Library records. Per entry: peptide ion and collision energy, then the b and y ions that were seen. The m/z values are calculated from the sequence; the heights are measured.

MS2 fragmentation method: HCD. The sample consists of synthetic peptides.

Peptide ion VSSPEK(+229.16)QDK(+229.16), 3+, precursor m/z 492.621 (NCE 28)
• 187.108,109 = b2
• 376.276,156 = y1
• 429.250,47 = b6++
• 488.813,312 = y4++
• 491.303,219 = y2
• 553.335,94 = y5++
• 601.861,1000 = y6++
• 619.361,219 = y3
• 645.377,516 = y7++
• 688.893,469 = y8++

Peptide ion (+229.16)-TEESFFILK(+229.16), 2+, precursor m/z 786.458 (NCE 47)
• 331.218,410 = b1
• 376.276,1000 = y1
• 460.260,560 = b2
• 489.360,460 = y2
• 589.303,610 = b3
• 602.444,160 = y3
• 676.335,850 = b4
• 749.512,40 = y4
• 823.404,560 = b5
• 896.581,50 = y5
• 970.472,260 = b6
• 1083.556,70 = b7

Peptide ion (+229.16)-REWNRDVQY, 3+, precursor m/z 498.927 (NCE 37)
• 182.081,1000 = y1
• 193.639,308 = b1++
• 258.161,231 = b2++
• 408.222,154 = b4++
• 486.272,154 = b5++
• 543.786,923 = b6++
• 593.320,1000 = b7++
• 657.349,231 = b8++
• 794.379,77 = y6
• 815.436,77 = b4
• 980.458,154 = y7

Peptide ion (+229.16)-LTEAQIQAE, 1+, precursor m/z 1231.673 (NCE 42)
• 148.060,20 = y1
• 343.254,470 = b1
• 444.302,340 = b2
• 573.345,1000 = b3
• 644.382,550 = b4
• 772.440,390 = b5
• 885.524,40 = b6

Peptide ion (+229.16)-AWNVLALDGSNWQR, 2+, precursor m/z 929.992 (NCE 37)
• 175.119,220 = y1
• 301.207,530 = b1
• 303.178,40 = y2
• 487.287,230 = b2
• 489.257,50 = y3
• 601.330,520 = b3
• 603.300,40 = y4
• 690.332,20 = y5
• 700.398,410 = b4
• 747.353,1000 = y6
• 813.482,280 = b5
• 862.380,90 = y7
• 884.519,250 = b6
• 975.464,90 = y8
• 997.603,70 = b7
• 1046.501,180 = y9
• 1112.630,160 = b8
• 1159.585,190 = y10
• 1256.684,20 = b10
• 1258.654,80 = y11
• 1370.727,30 = b11
• 1372.697,100 = y12
• 1558.776,100 = y13
• 1684.865,30 = b13